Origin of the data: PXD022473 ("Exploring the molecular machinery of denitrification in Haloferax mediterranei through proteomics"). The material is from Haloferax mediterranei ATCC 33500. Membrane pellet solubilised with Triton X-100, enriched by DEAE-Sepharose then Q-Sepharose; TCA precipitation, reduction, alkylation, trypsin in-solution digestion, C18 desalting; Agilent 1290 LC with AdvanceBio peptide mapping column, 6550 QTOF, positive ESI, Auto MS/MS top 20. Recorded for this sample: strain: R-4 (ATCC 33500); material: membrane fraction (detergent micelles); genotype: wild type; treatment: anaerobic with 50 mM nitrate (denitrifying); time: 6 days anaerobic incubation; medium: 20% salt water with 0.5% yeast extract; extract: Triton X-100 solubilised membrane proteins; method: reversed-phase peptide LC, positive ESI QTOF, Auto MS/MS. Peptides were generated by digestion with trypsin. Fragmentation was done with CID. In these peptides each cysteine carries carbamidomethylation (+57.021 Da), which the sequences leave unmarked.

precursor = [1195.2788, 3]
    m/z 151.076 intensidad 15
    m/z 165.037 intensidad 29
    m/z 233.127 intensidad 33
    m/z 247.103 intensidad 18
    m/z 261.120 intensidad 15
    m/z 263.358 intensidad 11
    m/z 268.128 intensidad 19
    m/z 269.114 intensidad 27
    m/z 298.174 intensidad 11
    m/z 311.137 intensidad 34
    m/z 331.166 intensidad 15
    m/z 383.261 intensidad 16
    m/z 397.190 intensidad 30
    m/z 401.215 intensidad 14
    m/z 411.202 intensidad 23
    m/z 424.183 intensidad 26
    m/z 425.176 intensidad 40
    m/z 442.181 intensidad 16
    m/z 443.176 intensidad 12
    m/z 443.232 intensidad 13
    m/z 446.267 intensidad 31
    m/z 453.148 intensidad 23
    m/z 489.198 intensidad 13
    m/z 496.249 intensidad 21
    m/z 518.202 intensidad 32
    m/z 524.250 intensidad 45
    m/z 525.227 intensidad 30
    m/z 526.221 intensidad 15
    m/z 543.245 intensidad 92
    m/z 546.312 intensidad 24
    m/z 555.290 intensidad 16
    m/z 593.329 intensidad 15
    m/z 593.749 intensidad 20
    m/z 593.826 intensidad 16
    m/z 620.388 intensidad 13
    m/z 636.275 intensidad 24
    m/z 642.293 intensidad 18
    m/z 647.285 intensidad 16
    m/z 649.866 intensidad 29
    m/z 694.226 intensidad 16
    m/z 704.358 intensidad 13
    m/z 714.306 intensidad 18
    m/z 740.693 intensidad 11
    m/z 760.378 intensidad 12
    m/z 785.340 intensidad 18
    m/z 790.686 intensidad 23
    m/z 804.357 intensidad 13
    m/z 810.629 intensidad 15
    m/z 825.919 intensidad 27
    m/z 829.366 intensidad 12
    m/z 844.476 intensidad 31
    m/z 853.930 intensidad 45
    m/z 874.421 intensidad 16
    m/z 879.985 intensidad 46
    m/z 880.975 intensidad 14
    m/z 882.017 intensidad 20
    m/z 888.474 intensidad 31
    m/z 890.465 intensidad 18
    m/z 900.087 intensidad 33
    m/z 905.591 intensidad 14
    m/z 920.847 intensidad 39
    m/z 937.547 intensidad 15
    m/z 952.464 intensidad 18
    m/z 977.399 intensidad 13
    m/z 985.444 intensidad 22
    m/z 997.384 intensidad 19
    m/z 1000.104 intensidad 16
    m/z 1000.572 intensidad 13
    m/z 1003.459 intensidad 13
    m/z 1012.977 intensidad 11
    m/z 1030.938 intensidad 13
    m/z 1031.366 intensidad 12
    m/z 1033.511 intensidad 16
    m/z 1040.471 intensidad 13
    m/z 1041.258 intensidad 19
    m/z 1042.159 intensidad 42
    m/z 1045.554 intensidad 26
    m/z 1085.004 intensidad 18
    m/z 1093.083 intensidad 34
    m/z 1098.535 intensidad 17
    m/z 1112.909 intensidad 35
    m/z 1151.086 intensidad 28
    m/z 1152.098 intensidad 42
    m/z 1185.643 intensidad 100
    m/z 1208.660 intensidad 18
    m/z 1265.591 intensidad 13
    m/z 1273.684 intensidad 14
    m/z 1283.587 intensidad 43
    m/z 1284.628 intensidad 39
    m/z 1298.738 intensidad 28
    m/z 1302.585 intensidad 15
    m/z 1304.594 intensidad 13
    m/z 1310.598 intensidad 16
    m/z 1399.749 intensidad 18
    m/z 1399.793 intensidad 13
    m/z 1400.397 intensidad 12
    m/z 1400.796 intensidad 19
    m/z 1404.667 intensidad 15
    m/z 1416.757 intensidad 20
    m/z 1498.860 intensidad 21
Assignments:
m/z 446.267: y4
m/z 704.358: y6
m/z 888.474: y8
m/z 1185.643: y11
m/z 593.329: y11^2
m/z 1298.738: y12
m/z 649.866: y12^2
m/z 1399.793: y13
m/z 1498.860: y14
m/z 879.985: y16^2
m/z 1151.086: y21^2
m/z 1416.757: y26^2
m/z 311.137: b2
m/z 425.176: b3
m/z 524.250: b4
m/z 952.464: b8
m/z 1265.591: b11-18
m/z 397.190: a3
m/z 298.174: PTV internal
m/z 543.245: PDTQT internal
m/z 647.285: PMLSSM internal
m/z 593.826: y11^2+i
m/z 1400.796: y13+i
Candidate: FYNVPMLSSMIPDTQTPYVTLPTVIAEELGTR - highly likely
Molecular formula: C162H255N37O50S2 | Calculated monoisotopic mass: 3582.7990 Da | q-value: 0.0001 | Taxon: Haloferax mediterranei | Precursor neutral mass: 3582.815 Da | Order not fixed by the main ion series: F1-Y2, P5-M6, L7-S8, S9-I11, P12-T16, P17-Y18, P22-V24, I25-A26, L29-R32